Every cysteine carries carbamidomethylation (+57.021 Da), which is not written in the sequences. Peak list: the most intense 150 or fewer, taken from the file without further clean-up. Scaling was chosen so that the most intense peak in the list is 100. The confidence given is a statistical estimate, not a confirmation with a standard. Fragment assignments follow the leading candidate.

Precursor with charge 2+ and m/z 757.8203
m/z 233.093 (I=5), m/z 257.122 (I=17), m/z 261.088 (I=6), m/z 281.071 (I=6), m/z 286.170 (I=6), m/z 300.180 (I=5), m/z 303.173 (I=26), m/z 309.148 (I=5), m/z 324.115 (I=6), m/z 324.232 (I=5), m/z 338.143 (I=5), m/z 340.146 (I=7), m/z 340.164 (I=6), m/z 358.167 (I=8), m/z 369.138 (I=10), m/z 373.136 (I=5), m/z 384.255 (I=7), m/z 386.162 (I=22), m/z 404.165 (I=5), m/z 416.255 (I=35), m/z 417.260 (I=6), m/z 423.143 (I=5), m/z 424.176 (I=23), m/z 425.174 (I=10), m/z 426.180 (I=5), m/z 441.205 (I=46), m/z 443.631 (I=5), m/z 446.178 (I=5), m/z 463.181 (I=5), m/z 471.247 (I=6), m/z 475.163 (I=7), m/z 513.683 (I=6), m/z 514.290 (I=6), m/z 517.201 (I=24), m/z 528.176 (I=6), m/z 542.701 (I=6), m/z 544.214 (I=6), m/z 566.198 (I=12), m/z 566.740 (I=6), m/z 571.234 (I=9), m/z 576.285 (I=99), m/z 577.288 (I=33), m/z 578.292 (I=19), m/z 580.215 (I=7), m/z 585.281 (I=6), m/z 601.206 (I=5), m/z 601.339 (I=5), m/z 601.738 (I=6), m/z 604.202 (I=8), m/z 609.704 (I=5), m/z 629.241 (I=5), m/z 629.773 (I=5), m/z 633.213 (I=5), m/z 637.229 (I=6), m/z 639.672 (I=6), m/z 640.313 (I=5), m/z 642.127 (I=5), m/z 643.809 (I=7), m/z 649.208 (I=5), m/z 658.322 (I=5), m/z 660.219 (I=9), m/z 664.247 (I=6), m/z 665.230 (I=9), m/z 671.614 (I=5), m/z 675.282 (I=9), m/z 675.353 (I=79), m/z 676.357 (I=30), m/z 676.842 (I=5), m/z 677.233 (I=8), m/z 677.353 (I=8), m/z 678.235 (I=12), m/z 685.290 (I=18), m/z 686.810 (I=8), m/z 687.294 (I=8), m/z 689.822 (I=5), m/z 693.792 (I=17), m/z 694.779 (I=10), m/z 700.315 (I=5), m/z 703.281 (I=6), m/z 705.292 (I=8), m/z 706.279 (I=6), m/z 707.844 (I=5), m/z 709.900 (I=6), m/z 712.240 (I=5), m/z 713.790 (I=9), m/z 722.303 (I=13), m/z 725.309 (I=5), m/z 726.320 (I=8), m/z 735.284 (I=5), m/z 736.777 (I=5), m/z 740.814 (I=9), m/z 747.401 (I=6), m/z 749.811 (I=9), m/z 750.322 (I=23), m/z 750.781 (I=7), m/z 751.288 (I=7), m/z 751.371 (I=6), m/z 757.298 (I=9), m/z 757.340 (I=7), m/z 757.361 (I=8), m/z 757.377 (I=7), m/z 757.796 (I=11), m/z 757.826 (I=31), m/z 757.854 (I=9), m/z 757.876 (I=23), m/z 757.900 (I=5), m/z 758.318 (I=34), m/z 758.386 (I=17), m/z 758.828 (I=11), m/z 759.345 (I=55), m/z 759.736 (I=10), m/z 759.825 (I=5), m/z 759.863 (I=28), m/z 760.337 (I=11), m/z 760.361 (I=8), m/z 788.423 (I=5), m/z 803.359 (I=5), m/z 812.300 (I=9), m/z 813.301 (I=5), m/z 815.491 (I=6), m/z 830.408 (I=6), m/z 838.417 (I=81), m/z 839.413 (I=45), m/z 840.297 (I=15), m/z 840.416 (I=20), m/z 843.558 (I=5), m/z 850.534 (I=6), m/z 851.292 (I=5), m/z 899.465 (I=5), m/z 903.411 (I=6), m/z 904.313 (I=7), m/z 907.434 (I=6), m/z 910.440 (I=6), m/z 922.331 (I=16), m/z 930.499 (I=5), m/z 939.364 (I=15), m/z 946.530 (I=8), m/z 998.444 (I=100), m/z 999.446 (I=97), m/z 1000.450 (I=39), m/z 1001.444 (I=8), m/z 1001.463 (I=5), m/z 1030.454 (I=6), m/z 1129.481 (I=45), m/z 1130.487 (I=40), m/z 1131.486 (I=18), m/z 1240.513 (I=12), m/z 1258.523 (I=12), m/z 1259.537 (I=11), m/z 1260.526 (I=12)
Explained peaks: 998.444 y7, 576.285 y4, 999.446 y7 M+1, 838.417 y6, 675.353 y5, 1129.481 y8, 839.413 y6 M+1, 1130.487 y8 M+1, 1000.450 y7 M+2, 416.255 y3, 577.288 y4 M+1, 757.826 precursor^2, 676.357 y5 M+1, 303.173 y2, 517.201 b5, 386.162 b4, 840.416 y6 M+2, 578.292 y4 M+2, 1131.486 y8 M+2, 685.290 y10-17^2, 257.122 b3, 693.792 y10^2, 922.331 b8-17, 840.297 b7, 939.364 b8, 722.303 y11^2, 1240.513 y9-18, 1258.523 y9, 1259.537 y9 M+1, 369.138 b4-17, 713.790 y11-17^2, 812.300 a7, 677.233 b6, 358.167 a4, 417.260 y3 M+1, 261.088 int(EM), 629.773 y9^2, 658.322 y5-17, 813.301 a7 M+1, 233.093 int(EM-28)
Top hit: AGQEMCYVCLQR (confidence 0.99)
Modified residues: only the fixed ones
Calculated monoisotopic mass: 1513.6476 Da
Mass error: -14.2 ppm
Bonds covered: 10 of 11
Observed mass: 1513.626 Da
Residues whose order the peaks leave open: Q11-R12

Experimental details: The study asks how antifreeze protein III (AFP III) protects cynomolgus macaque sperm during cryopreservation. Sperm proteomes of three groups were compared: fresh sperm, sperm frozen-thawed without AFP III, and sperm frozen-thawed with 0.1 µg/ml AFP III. Sample details: organism: Macaca fascicularis; material: sperm. Protein cleavage by trypsin. Spectra were acquired on timsTOF Pro.